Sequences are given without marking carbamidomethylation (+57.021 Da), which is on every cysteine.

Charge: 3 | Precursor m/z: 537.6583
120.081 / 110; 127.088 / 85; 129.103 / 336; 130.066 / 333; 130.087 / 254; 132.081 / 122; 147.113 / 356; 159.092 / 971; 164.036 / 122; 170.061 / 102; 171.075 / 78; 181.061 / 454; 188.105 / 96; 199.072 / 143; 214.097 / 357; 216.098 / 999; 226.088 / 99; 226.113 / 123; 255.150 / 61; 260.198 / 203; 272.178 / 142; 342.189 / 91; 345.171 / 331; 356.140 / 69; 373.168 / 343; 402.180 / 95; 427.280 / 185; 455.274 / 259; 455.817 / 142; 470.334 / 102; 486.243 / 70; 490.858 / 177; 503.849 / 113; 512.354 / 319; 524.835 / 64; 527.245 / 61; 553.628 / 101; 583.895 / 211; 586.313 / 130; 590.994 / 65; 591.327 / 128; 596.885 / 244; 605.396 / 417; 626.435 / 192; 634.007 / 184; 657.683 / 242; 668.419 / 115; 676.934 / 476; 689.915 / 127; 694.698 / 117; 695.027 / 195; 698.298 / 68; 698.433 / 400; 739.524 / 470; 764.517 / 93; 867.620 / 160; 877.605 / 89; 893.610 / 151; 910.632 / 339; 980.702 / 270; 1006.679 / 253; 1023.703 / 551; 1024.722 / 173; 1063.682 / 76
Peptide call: SQWWLK[Carbamyl]LRPILK [0.90]
Modifications: carbamylation on K6
Elemental formula: C78H123N21O16
Precursor mass error: +4.6 ppm
Intensity explained: 56%
Cleavages seen: 9 of 11
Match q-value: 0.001
Protein: ATP-dependent 6-phosphofructokinase (LOC110071755, A0ABM5FPD7)
Protein positions: 787-798
Neutral mass: 1609.953 Da
Order not fixed by the main ion series: S1-Q2, P9-I10
Identified fragments: 147.113 y1+, 260.198 y2+, 470.334 y4+, 626.435 y5+, 739.524 y6+, 910.632 y7+, 455.817 y7++, 1023.703 y8+, 512.354 y8++, 605.396 y9++, 698.433 y10++, 216.098 b2+, 402.180 b3+, 129.103 y1-H2O+, 130.087 y1-NH3+, 1006.679 y8-NH3+, 503.849 y8-NH3++, 596.885 y9-NH3++, 689.915 y10-NH3++, 199.072 b2-NH3+, 188.105 a2+, 345.171 int(WW-CO), 373.168 int(WW), 159.092 imm(W)

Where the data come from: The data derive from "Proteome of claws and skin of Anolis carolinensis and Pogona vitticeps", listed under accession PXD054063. Species listed for the study: Anolis carolinensis and Pogona vitticeps. Experimental condition: material: back skin. The protease used was trypsin. Instrument used: Orbitrap Exploris 480. Fragmentation used: HCD.